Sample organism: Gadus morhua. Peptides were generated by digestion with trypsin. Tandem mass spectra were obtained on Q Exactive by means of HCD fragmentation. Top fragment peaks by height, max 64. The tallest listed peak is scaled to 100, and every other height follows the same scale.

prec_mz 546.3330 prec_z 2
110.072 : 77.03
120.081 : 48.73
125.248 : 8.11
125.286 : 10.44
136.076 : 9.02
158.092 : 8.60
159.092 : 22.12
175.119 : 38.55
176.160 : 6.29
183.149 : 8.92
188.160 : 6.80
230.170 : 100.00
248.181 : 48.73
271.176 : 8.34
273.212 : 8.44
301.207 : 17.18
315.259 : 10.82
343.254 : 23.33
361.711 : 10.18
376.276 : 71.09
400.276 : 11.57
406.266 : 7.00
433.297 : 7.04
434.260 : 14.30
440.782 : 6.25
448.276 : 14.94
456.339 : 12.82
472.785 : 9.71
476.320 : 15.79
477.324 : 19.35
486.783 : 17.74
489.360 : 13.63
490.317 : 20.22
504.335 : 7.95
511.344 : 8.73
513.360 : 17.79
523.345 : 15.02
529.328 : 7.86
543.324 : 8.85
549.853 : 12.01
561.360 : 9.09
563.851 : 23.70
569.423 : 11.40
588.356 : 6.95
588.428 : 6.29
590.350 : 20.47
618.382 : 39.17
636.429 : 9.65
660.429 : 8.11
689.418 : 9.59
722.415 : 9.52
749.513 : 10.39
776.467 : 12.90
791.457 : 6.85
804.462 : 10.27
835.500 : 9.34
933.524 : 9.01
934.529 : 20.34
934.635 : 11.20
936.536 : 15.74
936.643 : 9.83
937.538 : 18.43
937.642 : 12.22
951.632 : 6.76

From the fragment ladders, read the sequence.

Neutral precursor mass: 1090.651 Da, from m/z 546.3330 at charge 2+.

b ladder from the N-terminus, baseline proton = 1.007:
b1 301.207: +300.200 = A with the terminal +229.16
b2 448.276: +147.069 = F
b3 561.360: +113.084 = L/I
b4 618.382: +57.022 = G
b5 804.462: +186.080 = W
What remains between the final b ion and the whole peptide (MH+, less water)? 269.19 = a mass that would fit L/I + R

That gives [TMT6plex]-AFLGW(269.19 Da); these steps do not settle the rest. L stands for leucine or isoleucine, which have the same mass.

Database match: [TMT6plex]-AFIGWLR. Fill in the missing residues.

269.19: LR, 269.185 by calculation
Total: 1090.649 Da calculated, 1090.651 Da from the precursor.

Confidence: near certain, 98%
Fragment annotation: 120.081 [imm(F)], 158.092 [y1-NH3], 159.092 [imm(W)], 175.119 [y1], 230.170 [tag ion], 271.176 [y2-NH3], 273.212 [a1], 301.207 [b1], 448.276 [b2], 561.360 [b3], 618.382 [b4], 776.467 [a5], 791.457 [y6], 804.462 [b5]